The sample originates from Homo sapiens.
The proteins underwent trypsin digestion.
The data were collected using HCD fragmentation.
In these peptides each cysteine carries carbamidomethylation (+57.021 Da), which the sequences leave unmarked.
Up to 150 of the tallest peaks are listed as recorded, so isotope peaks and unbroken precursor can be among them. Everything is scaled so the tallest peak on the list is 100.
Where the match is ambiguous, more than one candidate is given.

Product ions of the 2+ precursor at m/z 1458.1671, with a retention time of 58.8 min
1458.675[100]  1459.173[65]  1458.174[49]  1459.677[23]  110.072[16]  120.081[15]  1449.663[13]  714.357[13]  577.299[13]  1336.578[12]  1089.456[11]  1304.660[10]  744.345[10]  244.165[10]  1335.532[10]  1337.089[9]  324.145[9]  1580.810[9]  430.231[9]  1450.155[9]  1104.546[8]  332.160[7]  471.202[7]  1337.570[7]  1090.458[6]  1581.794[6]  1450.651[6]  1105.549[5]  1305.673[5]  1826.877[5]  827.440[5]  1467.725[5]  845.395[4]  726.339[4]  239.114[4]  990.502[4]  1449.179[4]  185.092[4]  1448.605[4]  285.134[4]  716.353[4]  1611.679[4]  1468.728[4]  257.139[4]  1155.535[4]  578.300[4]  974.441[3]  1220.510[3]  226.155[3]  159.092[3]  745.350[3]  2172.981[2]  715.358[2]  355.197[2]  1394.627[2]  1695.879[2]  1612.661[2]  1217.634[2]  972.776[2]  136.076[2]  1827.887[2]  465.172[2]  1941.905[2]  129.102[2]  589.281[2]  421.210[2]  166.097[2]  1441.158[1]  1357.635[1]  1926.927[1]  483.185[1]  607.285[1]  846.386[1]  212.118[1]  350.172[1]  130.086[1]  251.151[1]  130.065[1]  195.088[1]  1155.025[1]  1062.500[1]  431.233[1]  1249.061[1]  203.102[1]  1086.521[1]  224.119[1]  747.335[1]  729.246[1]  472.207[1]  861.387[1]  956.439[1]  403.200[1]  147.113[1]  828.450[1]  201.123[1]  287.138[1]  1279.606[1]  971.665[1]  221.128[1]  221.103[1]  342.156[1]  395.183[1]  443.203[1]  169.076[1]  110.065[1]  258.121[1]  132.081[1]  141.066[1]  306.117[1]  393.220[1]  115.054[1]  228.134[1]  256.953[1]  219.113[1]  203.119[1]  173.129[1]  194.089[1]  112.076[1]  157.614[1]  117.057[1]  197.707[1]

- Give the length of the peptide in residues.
  The peptide is 24 residues long.

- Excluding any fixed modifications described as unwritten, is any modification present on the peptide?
  Nope.

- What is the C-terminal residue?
  Lysine, i.e. K.

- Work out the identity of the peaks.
  - 147.113: y1+
- 244.165: y2+
- 430.231: y4+
- 577.299: y5+
- 714.357: y6+
- 827.440: y7+
- 990.502: y8+
- 1104.546: y9+
- 1217.634: y10+
- 1304.660: y11+
- 1467.725: y12+
- 1580.810: y13+
- 1826.877: y15+
- 1941.905: y16+
- 1155.025: y19++
- 203.102: b2+
- 350.172: b3+
- 421.210: b4+
- 607.285: b5+
- 744.345: b6+
- 845.395: b7+
- 974.441: b8+
- 1089.456: b9+
- 1220.510: b10+
- 1335.532: b11+
- 1448.605: b12+
- 1611.679: b13+
- 1336.578: b22++
- 129.102: y1-H2O+
- 130.086: y1-NH3+
- 226.155: y2-H2O+
- 355.197: y3-H2O+
- 185.092: b2-H2O+
- 332.160: b3-H2O+
- 403.200: b4-H2O+
- 589.281: b5-H2O+
- 726.339: b6-H2O+
- 956.439: b8-H2O+
- 716.353: a6+
- 1449.179: parent-H2O++
- 1449.663: parent-NH3++
- 1458.174: parent++
- 173.129: int(SI-CO)
- 201.123: int(SI)
- 219.113: int(FA)
- 221.103: int(HT-H2O)
- 228.134: int(IN)
- 239.114: int(HT)
- 251.151: int(LH)
- 257.139: int(HF-CO)
- 258.121: int(AW)
- 285.134: int(HF)
- 324.145: int(WH)
- 342.156: int(HFG)
- 395.183: int(AWH)
- 471.202: int(HFGE)
- 483.185: int(HTED)
- 110.072: immonium H
- 120.081: immonium F
- 136.076: immonium Y
- 159.092: immonium W
- 431.233: y4+ M+1
- 472.207: int(HFGE) M+1
- 578.300: y5+ M+1
- 715.358: y6+ M+1
- 745.350: b6+ M+1
- 828.450: y7+ M+1
- 1090.458: b9+ M+1
- 1105.549: y9+ M+1
- 1305.673: y11+ M+1
- 1337.089: b22++ M+1
- 1450.155: parent-NH3++ M+1
- 1450.651: parent-NH3++ M+2
- 1458.675: parent++ M+1
- 1459.173: parent++ M+2
- 1459.677: parent++ M+3
- 1468.728: y12+ M+1
- 1827.887: y15+ M+1

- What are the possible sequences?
  1. TTFAWHTEDMDLYSINYLHFGEPK 0.99

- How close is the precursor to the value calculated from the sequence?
  Theoretical m/z = 1458.1709, thus error = -2.6 ppm.

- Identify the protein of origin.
  Lysine-specific demethylase 4E (KDM4E, B2RXH2), residues 184 to 207; number of other genes with the same peptide: 3.